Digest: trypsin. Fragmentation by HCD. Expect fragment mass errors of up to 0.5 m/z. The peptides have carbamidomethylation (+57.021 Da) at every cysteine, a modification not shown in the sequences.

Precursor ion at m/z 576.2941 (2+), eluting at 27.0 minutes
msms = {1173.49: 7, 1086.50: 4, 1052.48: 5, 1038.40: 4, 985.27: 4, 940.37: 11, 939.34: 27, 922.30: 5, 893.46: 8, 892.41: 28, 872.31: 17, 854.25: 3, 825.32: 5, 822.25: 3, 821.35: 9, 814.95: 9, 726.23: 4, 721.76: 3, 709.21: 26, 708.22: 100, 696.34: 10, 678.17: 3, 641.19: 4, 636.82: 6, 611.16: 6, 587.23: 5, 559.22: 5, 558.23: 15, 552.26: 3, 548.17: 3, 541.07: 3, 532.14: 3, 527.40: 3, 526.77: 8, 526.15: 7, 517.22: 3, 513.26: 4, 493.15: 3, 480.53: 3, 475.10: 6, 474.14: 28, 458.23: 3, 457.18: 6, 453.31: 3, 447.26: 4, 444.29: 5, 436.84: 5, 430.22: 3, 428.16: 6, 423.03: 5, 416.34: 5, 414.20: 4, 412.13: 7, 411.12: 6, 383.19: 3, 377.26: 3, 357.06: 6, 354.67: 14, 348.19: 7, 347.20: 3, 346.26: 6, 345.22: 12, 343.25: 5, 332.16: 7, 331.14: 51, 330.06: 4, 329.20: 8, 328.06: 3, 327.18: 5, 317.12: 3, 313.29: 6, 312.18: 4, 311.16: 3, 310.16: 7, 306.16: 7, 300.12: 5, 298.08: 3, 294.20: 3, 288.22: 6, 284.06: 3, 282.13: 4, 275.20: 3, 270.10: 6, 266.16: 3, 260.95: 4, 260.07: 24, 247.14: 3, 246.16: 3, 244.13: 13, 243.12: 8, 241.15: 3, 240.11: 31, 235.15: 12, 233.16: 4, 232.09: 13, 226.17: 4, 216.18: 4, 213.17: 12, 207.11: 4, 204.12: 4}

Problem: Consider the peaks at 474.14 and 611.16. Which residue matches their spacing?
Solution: A gap of 137.02 fits histidine (H), residue mass 137.06.

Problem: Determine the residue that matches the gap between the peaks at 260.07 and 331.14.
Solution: gap=71.07; residue=alanine (A); residue mass=71.04

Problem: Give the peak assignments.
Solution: 708.22 = y6, 331.14 = b3, 474.14 = y4, 892.41 = y8, 709.21 = y6 13C, 260.07 = b2, 354.67 = y6++, 232.09 = a2, 821.35 = y7, 893.46 = y8 13C, 526.77 = y9++, 475.10 = y4 13C, 457.18 = y4-NH3, 611.16 = y5, 444.29 = b4, 1052.48 = y9, 513.26 = a5, 377.26 = y3, 678.17 = b6, 822.25 = y7 13C

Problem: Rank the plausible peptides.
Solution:
1. VCALPHPAMR	99%